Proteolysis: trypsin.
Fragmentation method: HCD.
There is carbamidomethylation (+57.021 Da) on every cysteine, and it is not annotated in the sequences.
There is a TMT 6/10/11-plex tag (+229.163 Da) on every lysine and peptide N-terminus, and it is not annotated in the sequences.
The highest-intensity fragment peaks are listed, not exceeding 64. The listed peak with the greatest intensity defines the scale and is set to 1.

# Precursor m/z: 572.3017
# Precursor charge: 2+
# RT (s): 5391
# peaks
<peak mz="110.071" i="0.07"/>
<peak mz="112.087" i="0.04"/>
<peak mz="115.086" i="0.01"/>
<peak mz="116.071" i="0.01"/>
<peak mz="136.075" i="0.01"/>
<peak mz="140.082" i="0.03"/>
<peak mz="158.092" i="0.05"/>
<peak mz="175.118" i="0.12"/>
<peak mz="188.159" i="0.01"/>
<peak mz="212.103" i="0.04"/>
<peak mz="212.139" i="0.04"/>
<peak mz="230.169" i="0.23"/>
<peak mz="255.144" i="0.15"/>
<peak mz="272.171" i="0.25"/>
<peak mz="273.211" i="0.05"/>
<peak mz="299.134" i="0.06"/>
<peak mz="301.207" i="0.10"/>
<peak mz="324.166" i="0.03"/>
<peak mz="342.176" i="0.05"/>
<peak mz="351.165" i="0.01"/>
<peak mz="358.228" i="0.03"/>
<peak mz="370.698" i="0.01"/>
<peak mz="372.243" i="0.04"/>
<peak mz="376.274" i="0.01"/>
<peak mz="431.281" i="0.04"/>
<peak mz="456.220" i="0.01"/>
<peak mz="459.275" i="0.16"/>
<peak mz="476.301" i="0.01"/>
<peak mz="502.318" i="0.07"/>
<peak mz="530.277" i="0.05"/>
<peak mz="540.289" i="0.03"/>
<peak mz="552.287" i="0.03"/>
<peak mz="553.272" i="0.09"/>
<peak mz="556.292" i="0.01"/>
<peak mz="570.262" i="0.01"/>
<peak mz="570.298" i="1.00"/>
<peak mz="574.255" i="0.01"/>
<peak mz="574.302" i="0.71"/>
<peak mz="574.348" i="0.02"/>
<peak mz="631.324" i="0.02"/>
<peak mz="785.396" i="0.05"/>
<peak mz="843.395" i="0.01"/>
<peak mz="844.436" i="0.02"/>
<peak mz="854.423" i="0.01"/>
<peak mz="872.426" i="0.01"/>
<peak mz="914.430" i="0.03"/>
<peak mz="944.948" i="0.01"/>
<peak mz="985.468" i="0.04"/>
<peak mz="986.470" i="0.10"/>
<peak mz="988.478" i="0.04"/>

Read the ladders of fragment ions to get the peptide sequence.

The neutral mass is 1142.589 Da for the 2+ precursor at m/z 572.3017.

In the y series, reading runs from the C-terminus and begins at water plus a proton (19.018):
y1 175.118: +156.100 = R
y2 272.171: +97.053 = P
y(n) 570.298: +298.127 = a gap (residues unknown)
y(n) 843.395: +273.097 = a mass that would fit C(+57.02) + L/I, or S + W
Intact peptide (MH+) less the final y ion: 300.20 = A with the terminal +229.16

b ions, from the N-terminus, starting at a proton (1.007):
b1 301.207: +300.200 = A with the terminal +229.16
b2 358.228: +57.021 = G
b3 459.275: +101.047 = T
b4 574.302: +115.027 = D
b6 785.396: +211.094 = a mass that would fit N + P
b7 872.426: +87.030 = S
Subtract the last b ion from the whole peptide (MH+, less water): 253.16 = a mass that would fit P + R

Partial sequence: AGTD[gap 211.094]SPR.

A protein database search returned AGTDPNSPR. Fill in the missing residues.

The gap of 211.094 is PN, calculated 211.096.
Peptide mass: 1142.588 Da (calculated).

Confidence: high
Labelled peaks: R-NH3 immonium at 112.09 | y1-NH3 at 158.09 | y1 at 175.12 | int(PN) at 212.10 | intact tag at 230.17 | y2-NH3 at 255.14 | y2 at 272.17 | a1 at 273.21 | int(PNS) at 299.13 | b1 at 301.21 | y3-NH3 at 342.18 | b2 at 358.23 | a3 at 431.28 | y4-NH3 at 456.22 | b3 at 459.28 | y5-H2O at 552.29 | y5-NH3 at 553.27 | b4-H2O at 556.29 | y5 at 570.30 | b4 at 574.30 | b6 at 785.40 | y8 at 843.40 | a7 at 844.44 | b7-H2O at 854.42 | b7 at 872.43